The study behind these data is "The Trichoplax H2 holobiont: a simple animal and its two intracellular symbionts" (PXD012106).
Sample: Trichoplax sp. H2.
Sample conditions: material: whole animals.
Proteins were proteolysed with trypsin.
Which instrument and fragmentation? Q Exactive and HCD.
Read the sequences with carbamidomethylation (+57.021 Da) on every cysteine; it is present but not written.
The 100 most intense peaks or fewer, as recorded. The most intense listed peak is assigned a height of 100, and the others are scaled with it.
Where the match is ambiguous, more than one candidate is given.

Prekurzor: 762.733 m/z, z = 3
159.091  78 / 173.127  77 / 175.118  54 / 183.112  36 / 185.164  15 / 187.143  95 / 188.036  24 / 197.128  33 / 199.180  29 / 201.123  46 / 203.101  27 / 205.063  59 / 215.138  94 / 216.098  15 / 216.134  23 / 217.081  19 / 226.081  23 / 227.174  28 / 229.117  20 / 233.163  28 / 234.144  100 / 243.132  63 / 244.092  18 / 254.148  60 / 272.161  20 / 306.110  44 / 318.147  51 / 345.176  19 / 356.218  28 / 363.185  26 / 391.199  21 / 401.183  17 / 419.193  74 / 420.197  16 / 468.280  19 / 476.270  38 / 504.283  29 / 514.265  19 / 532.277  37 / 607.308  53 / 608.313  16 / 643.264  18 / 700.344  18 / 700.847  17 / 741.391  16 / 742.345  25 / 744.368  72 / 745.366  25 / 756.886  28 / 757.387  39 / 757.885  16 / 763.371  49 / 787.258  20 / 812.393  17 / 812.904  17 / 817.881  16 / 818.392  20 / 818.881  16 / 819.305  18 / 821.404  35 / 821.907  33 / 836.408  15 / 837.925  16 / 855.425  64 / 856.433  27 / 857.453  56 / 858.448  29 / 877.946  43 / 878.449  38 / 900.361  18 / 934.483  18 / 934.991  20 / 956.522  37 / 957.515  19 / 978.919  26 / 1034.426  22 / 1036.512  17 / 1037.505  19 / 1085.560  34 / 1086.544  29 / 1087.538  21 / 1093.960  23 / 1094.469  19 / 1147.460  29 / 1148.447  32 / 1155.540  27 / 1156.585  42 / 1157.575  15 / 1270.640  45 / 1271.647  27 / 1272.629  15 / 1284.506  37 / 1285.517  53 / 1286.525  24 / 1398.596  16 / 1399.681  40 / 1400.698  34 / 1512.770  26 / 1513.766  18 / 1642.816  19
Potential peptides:
1. ITGM[+15.9949]LLEIENAEVLHMLESK (prob. 90%)
Modified residues: oxidation on M4 | Theoretical neutral mass: 2285.1647 Da | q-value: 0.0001 | Precursor neutral mass: 2285.177 Da | Stretches of unproven order: I1-T2, S19-K20
Peak identities:
234.144 y2
187.143 a2
215.138 b2
419.193 b4
744.368 y6
243.132 int LE
254.148 b3-H2O
205.063 int GM[+15.9949]
857.453 y7
607.308 y5
318.147 int GM[+15.9949]L
201.123 int EV-CO
1270.640 y11
306.110 int TGM[+15.9949]
877.946 y15²⁺
1156.585 y10
1399.681 y12
757.387 y13²⁺ iso1
476.270 y4
878.449 y15²⁺ iso1
532.277 b5
956.522 y8
821.404 y14²⁺
1085.560 y9
197.128 b2-H2O
821.907 y14²⁺ iso1
199.180 int LL-CO
504.283 a5
356.218 int LLE
756.886 y13²⁺
227.174 int LL
1271.647 y11 iso1
1512.770 y13
363.185 y3
745.366 y6 iso1
226.081 int EN-H2O
216.134 y2-H2O
391.199 a4
272.161 b3
934.991 y16²⁺ iso1
229.117 int EV
217.081 int ES
345.176 y3-H2O
468.280 b5-CH4SO
514.265 b5-H2O
700.344 y12²⁺
1513.766 y13 iso1
934.483 y16²⁺
244.092 int EN
812.393 y14-H2O²⁺
401.183 b4-H2O
1036.512 y18²⁺
700.847 y12²⁺ iso1
420.197 b4 iso1
757.885 y13²⁺ iso2
608.313 y5 iso1
741.391 precursor-CH4SO³⁺
216.098 int EN-CO